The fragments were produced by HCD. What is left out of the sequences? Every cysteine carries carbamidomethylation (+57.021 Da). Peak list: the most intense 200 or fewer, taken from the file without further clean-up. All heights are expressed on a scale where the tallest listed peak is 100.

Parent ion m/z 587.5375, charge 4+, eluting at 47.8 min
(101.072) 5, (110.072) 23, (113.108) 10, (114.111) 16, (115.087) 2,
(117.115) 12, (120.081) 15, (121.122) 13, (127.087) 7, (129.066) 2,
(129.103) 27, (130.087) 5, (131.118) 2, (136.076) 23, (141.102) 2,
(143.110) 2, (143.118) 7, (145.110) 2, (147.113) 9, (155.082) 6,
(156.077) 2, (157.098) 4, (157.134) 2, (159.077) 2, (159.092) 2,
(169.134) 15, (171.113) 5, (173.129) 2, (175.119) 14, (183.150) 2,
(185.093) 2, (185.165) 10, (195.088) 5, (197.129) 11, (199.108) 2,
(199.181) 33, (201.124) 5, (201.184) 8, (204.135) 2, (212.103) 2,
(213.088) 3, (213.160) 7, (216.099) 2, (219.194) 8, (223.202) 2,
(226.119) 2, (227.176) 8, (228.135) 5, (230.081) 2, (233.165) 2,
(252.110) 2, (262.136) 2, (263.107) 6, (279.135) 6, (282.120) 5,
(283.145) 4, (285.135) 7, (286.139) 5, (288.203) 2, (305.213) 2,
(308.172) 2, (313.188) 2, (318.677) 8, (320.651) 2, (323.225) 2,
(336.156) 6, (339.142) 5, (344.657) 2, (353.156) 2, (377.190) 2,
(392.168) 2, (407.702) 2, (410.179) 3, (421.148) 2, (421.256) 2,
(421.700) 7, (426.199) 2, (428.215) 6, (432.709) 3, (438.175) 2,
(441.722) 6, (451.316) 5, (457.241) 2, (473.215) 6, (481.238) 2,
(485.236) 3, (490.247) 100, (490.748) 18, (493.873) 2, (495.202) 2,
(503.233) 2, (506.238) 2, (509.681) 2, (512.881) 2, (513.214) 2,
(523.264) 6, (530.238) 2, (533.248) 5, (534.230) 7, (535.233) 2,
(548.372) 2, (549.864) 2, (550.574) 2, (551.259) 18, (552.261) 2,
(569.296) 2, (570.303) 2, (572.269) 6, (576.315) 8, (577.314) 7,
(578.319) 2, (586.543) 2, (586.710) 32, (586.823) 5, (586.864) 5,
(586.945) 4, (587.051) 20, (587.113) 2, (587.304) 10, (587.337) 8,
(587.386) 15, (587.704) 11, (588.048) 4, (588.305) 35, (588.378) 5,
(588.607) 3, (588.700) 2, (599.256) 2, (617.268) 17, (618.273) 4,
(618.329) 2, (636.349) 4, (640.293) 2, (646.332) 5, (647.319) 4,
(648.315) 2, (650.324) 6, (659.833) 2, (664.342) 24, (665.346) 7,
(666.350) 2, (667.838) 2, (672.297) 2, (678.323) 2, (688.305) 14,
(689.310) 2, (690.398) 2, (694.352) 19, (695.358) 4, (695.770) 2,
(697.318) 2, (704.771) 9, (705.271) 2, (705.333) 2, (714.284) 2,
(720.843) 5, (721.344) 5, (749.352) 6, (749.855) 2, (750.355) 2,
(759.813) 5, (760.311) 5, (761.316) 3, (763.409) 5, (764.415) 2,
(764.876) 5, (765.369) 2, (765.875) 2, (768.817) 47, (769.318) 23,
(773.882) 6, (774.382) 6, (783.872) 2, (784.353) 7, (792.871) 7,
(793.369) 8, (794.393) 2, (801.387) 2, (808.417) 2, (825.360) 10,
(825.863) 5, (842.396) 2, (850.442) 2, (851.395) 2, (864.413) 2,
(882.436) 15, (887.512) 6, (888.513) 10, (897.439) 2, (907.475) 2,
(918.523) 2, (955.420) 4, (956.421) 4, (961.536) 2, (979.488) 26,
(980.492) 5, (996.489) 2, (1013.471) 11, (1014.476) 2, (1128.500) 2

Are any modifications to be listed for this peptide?
No, none.

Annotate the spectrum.
b6 = 664.342; immonium H = 110.072; immonium Y = 136.076; b5 = 551.259; y6 = 617.268; y7 = 688.305; y10 = 1013.471; y16++ isotope = 793.369; b5-NH3 = 534.230; b6 isotope = 665.346; y16++ = 792.871; y16-NH3++ = 784.353; y3 = 336.156; y4 = 473.215; b15++ = 773.882; y2 = 279.135; b15++ isotope = 774.382; y15++ = 749.352; a5 = 523.264; PSKD internal = 428.215; y14++ = 720.843; b6-H2O = 646.332; y14++ isotope = 721.344; b5-H2O = 533.248; SGHG internal = 339.142; b7 = 763.409; b15-H2O++ = 764.876; a1 = 101.072; SGH internal = 282.120; y6 isotope = 618.273; b6-NH3 = 647.319; a6 = 636.349; a4 = 410.179; b4-NH3 = 421.148; y5 = 530.238; b4 = 438.175; y16-H2O++ = 783.872; y10 isotope = 1014.476; PSK internal = 313.188; y8 = 801.387; y11 = 1128.500; a3 = 353.156; y15++ 2nd isotope = 750.355; b8 = 850.442; y7++ = 344.657; b7 isotope = 764.415; b5-NH3 isotope = 535.233; b13++ = 667.838; y7 isotope = 689.310; y15++ isotope = 749.855; y6-H2O = 599.256; PSKDPD internal = 640.293; HGLI internal = 421.256; b5 isotope = 552.261; b6 2nd isotope = 666.350; a2 = 216.099; GHG internal = 252.110; HGL internal = 308.172

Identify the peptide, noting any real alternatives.
QDHGLIVSGPSKDPDLASGHGPY
Chance of being right: 99%

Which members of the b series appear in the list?
b4, b5, b6, b7, b8, b13 and b15.

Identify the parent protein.
Cadherin-16 (CDH16, O75309), residues 680 to 702.

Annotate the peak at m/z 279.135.
m/z 279.135 is y2: the last 2 residues (PY), charge 1+.